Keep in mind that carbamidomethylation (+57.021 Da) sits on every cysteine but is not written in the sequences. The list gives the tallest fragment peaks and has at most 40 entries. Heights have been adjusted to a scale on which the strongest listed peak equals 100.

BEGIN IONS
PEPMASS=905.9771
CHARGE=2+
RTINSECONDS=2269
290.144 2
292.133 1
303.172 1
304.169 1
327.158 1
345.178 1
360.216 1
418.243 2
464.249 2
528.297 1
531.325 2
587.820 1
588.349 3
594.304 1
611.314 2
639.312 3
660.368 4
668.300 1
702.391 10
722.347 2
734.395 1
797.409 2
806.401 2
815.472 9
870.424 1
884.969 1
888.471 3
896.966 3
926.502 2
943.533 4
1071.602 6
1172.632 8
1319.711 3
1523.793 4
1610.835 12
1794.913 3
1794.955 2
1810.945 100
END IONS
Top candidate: TVSGFFTQQLNGLKDR
Confidence: high
Molecular formula: C80H127N23O25; Matched intensity: 88%; Organism: Caulobacter vibrioides; Stretches of unproven order: T1-V2, D15-R16
Interpreted peaks: 290.144 (y2) | 418.243 (y3) | 531.325 (y4) | 588.349 (y5) | 702.391 (y6) | 815.472 (y7) | 943.533 (y8) | 1071.602 (y9) | 1172.632 (y10) | 1319.711 (y11) | 660.368 (y11^2) | 1523.793 (y13) | 1610.835 (y14) | 345.178 (b4) | 639.312 (b6) | 926.502 (y8-NH3) | 797.409 (y14-NH3^2) | 722.347 (b7-H2O) | 896.966 (prec-H2O^2) | 1810.945 (prec)

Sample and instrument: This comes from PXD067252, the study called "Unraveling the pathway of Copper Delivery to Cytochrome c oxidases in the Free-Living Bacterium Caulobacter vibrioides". Sample from Caulobacter vibrioides NA1000. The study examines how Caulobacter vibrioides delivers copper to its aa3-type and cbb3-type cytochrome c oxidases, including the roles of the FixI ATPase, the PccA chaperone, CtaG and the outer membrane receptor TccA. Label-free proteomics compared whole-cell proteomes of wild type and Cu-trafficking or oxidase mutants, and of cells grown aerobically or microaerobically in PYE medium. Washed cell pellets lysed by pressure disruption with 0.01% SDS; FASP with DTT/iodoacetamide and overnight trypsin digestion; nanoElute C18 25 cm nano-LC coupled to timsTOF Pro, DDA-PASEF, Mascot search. Sample conditions: strain: NA1000; material: whole cells. The protease here was trypsin. MS used: timsTOF Pro.